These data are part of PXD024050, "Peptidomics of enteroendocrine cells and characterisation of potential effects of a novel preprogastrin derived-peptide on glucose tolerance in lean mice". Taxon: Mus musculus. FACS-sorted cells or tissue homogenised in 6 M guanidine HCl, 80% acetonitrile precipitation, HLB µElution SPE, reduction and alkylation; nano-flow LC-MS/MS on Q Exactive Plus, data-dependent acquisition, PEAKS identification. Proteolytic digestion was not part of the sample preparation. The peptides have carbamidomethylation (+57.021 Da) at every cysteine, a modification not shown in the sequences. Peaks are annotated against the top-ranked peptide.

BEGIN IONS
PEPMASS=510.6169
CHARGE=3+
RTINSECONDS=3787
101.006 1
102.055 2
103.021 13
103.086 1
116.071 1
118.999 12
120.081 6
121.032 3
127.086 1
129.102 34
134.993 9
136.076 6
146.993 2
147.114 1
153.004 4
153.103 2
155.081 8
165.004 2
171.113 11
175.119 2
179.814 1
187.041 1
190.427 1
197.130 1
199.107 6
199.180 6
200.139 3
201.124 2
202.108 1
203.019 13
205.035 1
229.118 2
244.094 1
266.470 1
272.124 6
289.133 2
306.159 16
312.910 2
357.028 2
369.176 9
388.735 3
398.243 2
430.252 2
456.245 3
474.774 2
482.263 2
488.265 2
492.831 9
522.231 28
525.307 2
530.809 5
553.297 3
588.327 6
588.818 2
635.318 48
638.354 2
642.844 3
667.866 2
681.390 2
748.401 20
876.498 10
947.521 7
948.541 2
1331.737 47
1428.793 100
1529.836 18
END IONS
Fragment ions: 175.12 y1, 306.16 y2, 522.23 y4, 635.32 y5, 748.40 y6, 876.50 y7, 947.52 y8, 530.81 y9^2, 588.33 y10^2, 1331.74 y12, 1428.79 y13, 199.11 b2, 289.13 y2-NH3, 171.11 a2, 1529.84 precursor, 127.09 int PG-CO, 155.08 int PG, 200.14 int AK, 201.12 int LS, 229.12 int DL, 272.12 int GVD, 369.18 int PGVD, 482.26 int PGVDL, 553.30 int PGVDLA, 102.06 Imm-E
Peptide call: TPGVDLAKILSEMR
Certainty: very strong, 99%
Precursor error: +0.4 ppm
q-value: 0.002
Protein: Keratin, type I cytoskeletal 19 (Krt19, P19001)
Location: 243-256
Species: Mus musculus